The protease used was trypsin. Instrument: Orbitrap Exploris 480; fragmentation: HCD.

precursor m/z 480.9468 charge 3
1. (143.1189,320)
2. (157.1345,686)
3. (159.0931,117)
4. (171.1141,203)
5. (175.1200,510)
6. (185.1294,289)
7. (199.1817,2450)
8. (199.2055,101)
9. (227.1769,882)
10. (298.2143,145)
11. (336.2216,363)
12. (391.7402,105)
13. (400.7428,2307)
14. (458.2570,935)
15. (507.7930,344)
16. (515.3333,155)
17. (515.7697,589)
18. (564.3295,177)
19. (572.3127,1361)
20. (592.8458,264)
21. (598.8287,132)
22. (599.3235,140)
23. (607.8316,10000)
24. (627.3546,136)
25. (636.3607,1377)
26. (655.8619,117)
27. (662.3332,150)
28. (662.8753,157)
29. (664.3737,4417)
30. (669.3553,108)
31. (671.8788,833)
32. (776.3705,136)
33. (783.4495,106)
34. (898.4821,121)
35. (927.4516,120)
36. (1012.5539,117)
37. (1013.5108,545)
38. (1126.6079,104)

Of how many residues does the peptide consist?
A total of 12 residues.

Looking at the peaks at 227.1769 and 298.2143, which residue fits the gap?
Gap 71.0374: alanine (A), residue mass 71.0371.

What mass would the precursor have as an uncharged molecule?
Neutral mass: 1439.819 Da; formula: (m/z − 1.00728) × 3.

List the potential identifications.
ILAIDDERINLR (very high)

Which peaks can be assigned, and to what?
y1 +R (175.1200), y4 +INL (515.3333), y5^2+ +R (336.2216), y6^2+ +E (400.7428), y7^2+ +D (458.2570), y8^2+ +D (515.7697), y9^2+ +I (572.3127), y10^2+ +A (607.8316), y11^2+ +L (664.3737), b2 +IL (227.1769), b3 +A (298.2143), y6-NH3 (783.4495), y6-H2O^2+ (391.7402), y7-NH3 (898.4821), y8-NH3 (1013.5108), y10-H2O^2+ (598.8287), y10-NH3^2+ (599.3235), y11-NH3^2+ (655.8619), a2 (199.1817), internal LA-CO (157.1345), internal LA (185.1294)

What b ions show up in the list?
b2 and b3.